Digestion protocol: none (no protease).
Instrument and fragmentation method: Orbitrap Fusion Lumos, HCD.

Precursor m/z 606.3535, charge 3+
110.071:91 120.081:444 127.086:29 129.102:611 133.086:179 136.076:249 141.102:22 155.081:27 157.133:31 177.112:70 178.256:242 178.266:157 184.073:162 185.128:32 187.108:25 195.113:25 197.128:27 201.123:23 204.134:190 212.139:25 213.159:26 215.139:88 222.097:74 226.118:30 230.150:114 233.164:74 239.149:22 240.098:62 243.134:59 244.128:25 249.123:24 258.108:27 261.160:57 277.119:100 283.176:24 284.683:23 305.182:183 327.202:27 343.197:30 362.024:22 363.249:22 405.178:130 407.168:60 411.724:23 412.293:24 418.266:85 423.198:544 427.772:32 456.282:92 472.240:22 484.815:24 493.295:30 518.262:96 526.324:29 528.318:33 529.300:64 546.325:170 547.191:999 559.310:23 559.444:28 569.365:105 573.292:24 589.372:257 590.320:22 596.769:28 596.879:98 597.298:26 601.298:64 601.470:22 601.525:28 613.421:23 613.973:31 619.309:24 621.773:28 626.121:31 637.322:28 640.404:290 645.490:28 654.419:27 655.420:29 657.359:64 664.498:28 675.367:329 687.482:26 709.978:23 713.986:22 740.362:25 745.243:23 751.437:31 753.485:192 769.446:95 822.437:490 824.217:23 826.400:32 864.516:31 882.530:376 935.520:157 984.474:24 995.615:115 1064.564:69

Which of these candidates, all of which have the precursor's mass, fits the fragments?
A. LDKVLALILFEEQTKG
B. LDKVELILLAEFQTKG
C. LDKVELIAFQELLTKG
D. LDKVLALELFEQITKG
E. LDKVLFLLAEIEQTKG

(D)
Count the b and y ions that match: 7 for A, 3 for B, 6 for C, 15 for D and 5 for E.

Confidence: 0.99
Annotated peaks:
  120.08 F immonium
  187.11 y2-NH3+
  201.12 a2+
  204.13 y2+
  305.18 y3+
  343.20 int. DKV
  405.18 int. FEQ
  411.72 y7++
  412.29 int. KVLA
  418.27 y4+
  456.28 b4+
  472.24 int. EQIT
  518.26 int. LFEQ
  528.32 y5-H2O+
  529.30 y5-NH3+
  546.33 y5+
  569.37 b5+
  640.40 b6+
  657.36 y6-H2O+
  675.37 y6+
  753.49 b7+
  822.44 y7+
  864.52 b8-H2O+
  882.53 b8+
  935.52 y8+
  995.62 b9+
  1064.56 y9+